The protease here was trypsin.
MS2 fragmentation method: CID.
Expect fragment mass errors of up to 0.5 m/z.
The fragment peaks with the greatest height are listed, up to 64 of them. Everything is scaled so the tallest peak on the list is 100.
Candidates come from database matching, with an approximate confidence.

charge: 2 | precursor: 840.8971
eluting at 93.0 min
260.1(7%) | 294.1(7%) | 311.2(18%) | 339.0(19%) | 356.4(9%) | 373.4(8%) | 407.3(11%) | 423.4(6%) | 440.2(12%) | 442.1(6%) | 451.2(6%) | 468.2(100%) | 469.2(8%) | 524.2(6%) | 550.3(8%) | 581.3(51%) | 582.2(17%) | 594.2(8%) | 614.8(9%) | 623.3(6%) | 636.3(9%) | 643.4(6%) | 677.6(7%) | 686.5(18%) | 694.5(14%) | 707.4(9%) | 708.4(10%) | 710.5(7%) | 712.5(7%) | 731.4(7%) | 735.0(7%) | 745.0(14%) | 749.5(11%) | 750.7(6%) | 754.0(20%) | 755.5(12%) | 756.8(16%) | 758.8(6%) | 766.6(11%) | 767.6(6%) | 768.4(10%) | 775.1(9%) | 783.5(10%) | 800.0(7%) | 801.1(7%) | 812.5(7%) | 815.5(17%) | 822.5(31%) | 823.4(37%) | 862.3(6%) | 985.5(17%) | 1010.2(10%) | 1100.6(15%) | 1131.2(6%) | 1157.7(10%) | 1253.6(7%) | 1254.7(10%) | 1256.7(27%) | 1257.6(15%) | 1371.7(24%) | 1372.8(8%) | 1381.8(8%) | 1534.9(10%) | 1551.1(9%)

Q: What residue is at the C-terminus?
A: The residue is glutamine (Q).

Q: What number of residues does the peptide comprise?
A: It has 15 residues.

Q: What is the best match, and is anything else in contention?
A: WIKGDQSGIDGVDYQ (prob. 99%)

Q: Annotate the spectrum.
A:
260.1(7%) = n/a | 294.1(7%) = n/a | 311.2(18%) = n/a | 339.0(19%) = n/a | 356.4(9%) = n/a | 373.4(8%) = n/a | 407.3(11%) = n/a | 423.4(6%) = n/a | 440.2(12%) = n/a | 442.1(6%) = n/a | 451.2(6%) = n/a | 468.2(100%) = n/a | 469.2(8%) = n/a | 524.2(6%) = y4 | 550.3(8%) = n/a | 581.3(51%) = y5 | 582.2(17%) = y5+i | 594.2(8%) = n/a | 614.8(9%) = n/a | 623.3(6%) = n/a | 636.3(9%) = n/a | 643.4(6%) = n/a | 677.6(7%) = n/a | 686.5(18%) = b13(2+) | 694.5(14%) = n/a | 707.4(9%) = n/a | 708.4(10%) = n/a | 710.5(7%) = b6-18 | 712.5(7%) = n/a | 731.4(7%) = n/a | 735.0(7%) = n/a | 745.0(14%) = n/a | 749.5(11%) = n/a | 750.7(6%) = n/a | 754.0(20%) = n/a | 755.5(12%) = n/a | 756.8(16%) = n/a | 758.8(6%) = n/a | 766.6(11%) = n/a | 767.6(6%) = n/a | 768.4(10%) = n/a | 775.1(9%) = n/a | 783.5(10%) = n/a | 800.0(7%) = n/a | 801.1(7%) = n/a | 812.5(7%) = n/a | 815.5(17%) = b7 | 822.5(31%) = n/a | 823.4(37%) = n/a | 862.3(6%) = n/a | 985.5(17%) = b9 | 1010.2(10%) = n/a | 1100.6(15%) = b10 | 1131.2(6%) = n/a | 1157.7(10%) = b11 | 1253.6(7%) = y12 | 1254.7(10%) = n/a | 1256.7(27%) = b12 | 1257.6(15%) = b12+i | 1371.7(24%) = b13 | 1372.8(8%) = b13+i | 1381.8(8%) = y13 | 1534.9(10%) = b14 | 1551.1(9%) = n/a

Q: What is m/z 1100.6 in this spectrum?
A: Ion b10 is the peak at m/z 1100.6: the first 10 residues (WIKGDQSGID), charge 1+.